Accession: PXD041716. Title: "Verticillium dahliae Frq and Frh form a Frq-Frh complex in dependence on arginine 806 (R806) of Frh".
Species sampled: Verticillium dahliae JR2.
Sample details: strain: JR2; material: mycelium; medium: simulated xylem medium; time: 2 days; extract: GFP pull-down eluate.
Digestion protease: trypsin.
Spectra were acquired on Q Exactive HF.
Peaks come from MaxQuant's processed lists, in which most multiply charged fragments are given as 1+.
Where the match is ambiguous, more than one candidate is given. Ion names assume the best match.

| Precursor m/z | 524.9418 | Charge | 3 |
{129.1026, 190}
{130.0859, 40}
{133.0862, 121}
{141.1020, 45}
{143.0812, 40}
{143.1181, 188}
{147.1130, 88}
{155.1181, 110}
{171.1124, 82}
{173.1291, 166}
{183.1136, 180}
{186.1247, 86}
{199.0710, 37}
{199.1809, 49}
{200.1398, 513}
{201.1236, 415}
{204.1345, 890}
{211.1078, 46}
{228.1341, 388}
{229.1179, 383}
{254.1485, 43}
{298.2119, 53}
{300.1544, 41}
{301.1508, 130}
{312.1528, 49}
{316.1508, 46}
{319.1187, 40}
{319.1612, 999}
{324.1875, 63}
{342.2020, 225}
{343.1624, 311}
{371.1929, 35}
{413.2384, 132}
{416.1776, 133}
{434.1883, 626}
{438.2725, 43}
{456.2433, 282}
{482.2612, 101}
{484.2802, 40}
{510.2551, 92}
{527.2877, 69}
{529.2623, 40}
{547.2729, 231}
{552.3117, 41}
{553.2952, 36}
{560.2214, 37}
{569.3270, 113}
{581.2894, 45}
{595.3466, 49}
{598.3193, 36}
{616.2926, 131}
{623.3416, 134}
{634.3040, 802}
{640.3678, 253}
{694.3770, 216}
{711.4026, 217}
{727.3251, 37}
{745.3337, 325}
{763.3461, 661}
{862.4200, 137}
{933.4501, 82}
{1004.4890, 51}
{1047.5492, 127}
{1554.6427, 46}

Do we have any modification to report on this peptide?
Yes, it has deamidation on N13.

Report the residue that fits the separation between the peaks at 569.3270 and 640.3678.
The interval measures 71.0408 and matches alanine (A), residue mass 71.0371.

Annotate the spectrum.
129.1026 = y1-H2O+ | 130.0859 = y1-NH3+ | 143.0812 = internal AA | 143.1181 = internal AV-CO | 147.1130 = y1+ | 171.1124 = internal AV | 173.1291 = internal SL-CO | 183.1136 = internal SL-H2O | 186.1247 = y2-H2O+ | 200.1398 = a2+ | 201.1236 = internal SL | 204.1345 = y2+ | 211.1078 = b2-NH3+ | 228.1341 = b2+ | 229.1179 = internal LD | 298.2119 = internal LLA | 300.1544 = internal AVE | 301.1508 = y3-H2O+ | 316.1508 = internal VES | 319.1612 = y3+ | 342.2020 = internal LDL | 343.1624 = b3+ | 371.1929 = internal AAVE | 413.2384 = internal DLLA | 416.1776 = y4-H2O+ | 434.1883 = y4+ | 456.2433 = b4+ | 529.2623 = y5-H2O+ | 547.2729 = y5+ | 569.3270 = b5+ | 616.2926 = y6-H2O+ | 623.3416 = b6-NH3+ | 634.3040 = y6+ | 640.3678 = b6+ | 694.3770 = b7-NH3+ | 711.4026 = b7+ | 745.3337 = y7-H2O+ | 763.3461 = y7+ | 862.4200 = y8+ | 933.4501 = y9+ | 1004.4890 = y10+

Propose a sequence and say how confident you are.
NLDLLAAVESLDN[Deamidated]GK (99%)

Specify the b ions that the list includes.
b2, b3, b4, b5, b6 and b7.

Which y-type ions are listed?
y1, y2, y3, y4, y5, y6, y7, y8, y9 and y10.

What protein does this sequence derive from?
Aldehyde dehydrogenase (BJF96_g7982, A0A2J8BVM0), residues 95 to 109.